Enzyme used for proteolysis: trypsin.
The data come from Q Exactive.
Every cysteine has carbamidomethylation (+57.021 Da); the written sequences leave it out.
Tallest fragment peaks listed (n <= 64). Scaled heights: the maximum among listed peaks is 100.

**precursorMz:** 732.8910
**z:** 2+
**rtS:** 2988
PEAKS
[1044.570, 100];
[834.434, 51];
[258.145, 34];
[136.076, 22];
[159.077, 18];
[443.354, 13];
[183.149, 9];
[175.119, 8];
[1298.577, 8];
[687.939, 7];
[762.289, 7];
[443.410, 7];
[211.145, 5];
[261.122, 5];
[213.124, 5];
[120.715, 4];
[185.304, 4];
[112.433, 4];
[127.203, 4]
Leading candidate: TGVYPISLETASAR 90%
Modified residues: none; Molecular formula: C64H105N17O22; Calculated monoisotopic mass: 1463.7620 Da; Error: +3.7 ppm; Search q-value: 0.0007; Stretches of unproven order: T1-G2, P5-I6, S7-A13
Marked peaks: [(1044.570, "y10+"), (834.434, "y8+"), (258.145, "b3+"), (136.076, "immonium Y"), (159.077, "b2+"), (183.149, "int PI-CO"), (175.119, "y1+"), (211.145, "int PI"), (261.122, "int YP")]